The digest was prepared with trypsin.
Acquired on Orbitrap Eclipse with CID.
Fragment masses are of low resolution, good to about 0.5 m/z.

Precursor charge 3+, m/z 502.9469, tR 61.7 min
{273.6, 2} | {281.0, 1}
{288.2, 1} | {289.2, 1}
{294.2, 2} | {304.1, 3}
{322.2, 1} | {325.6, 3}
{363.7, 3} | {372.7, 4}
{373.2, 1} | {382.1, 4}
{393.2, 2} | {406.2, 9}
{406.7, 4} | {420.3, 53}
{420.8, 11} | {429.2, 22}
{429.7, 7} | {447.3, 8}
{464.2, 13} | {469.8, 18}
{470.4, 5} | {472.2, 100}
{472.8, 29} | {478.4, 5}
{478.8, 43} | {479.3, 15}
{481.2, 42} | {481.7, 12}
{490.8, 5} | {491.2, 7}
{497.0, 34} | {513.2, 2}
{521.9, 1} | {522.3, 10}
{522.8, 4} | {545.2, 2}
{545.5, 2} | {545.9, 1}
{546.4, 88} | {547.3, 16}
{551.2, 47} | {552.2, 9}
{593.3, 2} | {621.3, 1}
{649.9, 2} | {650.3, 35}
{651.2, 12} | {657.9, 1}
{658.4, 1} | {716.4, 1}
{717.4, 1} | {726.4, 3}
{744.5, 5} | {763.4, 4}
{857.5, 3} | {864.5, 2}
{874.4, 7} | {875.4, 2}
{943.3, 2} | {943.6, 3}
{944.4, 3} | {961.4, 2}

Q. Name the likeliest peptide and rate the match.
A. (+304.21)-AAVPTLVSC(+57.02)ER (firm, 99%)

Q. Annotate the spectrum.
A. y8-H2O²⁺ = 472.2, b3 = 546.4, b6-H2O²⁺ = 420.3, y4 = 551.2, b7²⁺ = 478.8, y8²⁺ = 481.2, y5 = 650.3, precursor-H2O³⁺ = 497.0, b2-H2O or b6²⁺ = 429.2, b7-H2O²⁺ = 469.8, b3 13C = 547.3, y3 = 464.2, y5 13C = 651.2, b8²⁺ = 522.3, y4 13C = 552.2, b2 = 447.3, b5 = 744.5, y6²⁺ = 382.1, b5²⁺ = 372.7, y6 = 763.4, y8-NH3 = 944.4, b6 = 857.5, y2 = 304.1, b5-H2O = 726.4, b5-H2O²⁺ = 363.7, y5²⁺ = 325.6, y7 = 864.5, y8 = 961.4

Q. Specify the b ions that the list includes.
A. b2, b3, b5, b6, b7 and b8.

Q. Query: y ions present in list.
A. y2, y3, y4, y5, y6, y7 and y8.

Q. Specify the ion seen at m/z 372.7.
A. The ion b5²⁺ accounts for m/z 372.7: the first 5 residues (AAVPT), charge 2+.